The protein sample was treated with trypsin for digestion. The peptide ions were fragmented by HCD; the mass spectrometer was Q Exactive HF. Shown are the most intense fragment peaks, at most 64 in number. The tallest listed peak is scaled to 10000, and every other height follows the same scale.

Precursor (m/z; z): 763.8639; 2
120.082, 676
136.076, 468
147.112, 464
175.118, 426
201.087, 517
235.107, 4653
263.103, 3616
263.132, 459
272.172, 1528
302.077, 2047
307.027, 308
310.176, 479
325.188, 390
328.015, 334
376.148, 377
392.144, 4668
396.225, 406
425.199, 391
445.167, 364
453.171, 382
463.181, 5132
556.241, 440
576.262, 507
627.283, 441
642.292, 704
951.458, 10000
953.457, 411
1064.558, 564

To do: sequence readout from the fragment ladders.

Precursor neutral mass is 1525.713 Da (m/z 763.8639, charge state 2+).

The y series is read from the C-terminus and starts from water plus a proton (19.018):
y1 147.112: +128.094 = K
y2 310.176: +163.064 = Y
y3 425.199: +115.023 = D
y4 556.241: +131.042 = M
y5 627.283: +71.042 = A
y 951.458: +324.175 = an unresolved gap
From the last y ion to the whole peptide (MH+): 575.26 = an unresolved gap

b series from the N-terminal end, starting value H+ (1.007):
b2 263.103: +262.096 = a mass that would fit D + F, or M + M
b3 392.144: +129.041 = E
b4 463.181: +71.037 = A
b5 576.262: +113.081 = L/I

So far the sequence reads <gap 262.096>EAL<gap 324.175>AMDYK, with masses in place of the unread parts. L stands for leucine or isoleucine, which have the same mass.

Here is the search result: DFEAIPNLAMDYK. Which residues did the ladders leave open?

- DF: calculated 262.095, observed 262.096
- PNL: calculated 324.180, observed 324.175
Total: 1525.712 Da calculated, 1525.713 Da from the precursor.

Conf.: very high
Matched peaks:
120.082,imm. F
136.076,imm. Y
147.112,y1
201.087,internal-EA
235.107,a2
263.103,b2
310.176,y2
325.188,internal-IPN
392.144,b3
396.225,internal-AIPN
425.199,y3
445.167,b4-H2O
463.181,b4
556.241,y4
576.262,b5
627.283,y5
642.292,internal-PNLAMD
951.458,y8